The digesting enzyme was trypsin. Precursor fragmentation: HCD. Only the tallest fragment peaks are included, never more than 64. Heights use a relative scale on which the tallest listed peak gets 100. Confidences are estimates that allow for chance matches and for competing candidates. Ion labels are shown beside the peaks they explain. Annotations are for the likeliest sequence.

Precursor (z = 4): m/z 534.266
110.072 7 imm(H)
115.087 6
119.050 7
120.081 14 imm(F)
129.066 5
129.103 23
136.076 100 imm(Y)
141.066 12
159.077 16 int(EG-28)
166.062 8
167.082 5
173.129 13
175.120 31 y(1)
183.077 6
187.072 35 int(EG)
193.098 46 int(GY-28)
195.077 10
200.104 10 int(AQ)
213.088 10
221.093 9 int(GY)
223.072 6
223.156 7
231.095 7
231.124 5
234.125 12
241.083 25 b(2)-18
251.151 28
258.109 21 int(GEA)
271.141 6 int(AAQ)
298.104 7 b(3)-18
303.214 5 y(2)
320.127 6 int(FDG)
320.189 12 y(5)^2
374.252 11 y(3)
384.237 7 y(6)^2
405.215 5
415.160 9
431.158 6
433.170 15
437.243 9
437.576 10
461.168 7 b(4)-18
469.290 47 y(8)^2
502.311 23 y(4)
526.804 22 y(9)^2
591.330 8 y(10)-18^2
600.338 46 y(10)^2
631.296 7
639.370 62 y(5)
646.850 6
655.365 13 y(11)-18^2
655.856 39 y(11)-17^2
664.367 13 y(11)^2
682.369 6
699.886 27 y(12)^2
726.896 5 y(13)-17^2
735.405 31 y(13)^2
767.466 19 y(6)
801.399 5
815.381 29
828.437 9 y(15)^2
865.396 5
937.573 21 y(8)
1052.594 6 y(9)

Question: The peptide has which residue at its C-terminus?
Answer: R (arginine).

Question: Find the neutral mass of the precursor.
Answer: 2133.035 Da, obtained as 4 × (m/z − 1.00728).

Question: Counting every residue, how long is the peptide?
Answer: It has 19 residues.

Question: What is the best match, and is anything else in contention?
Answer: EEGYGEAAQFDGLKHQAKR
Assignment confidence: 0.99

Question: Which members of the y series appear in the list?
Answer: y1, y2, y3, y4, y5, y6, y8, y9, y10, y11, y12, y13 and y15.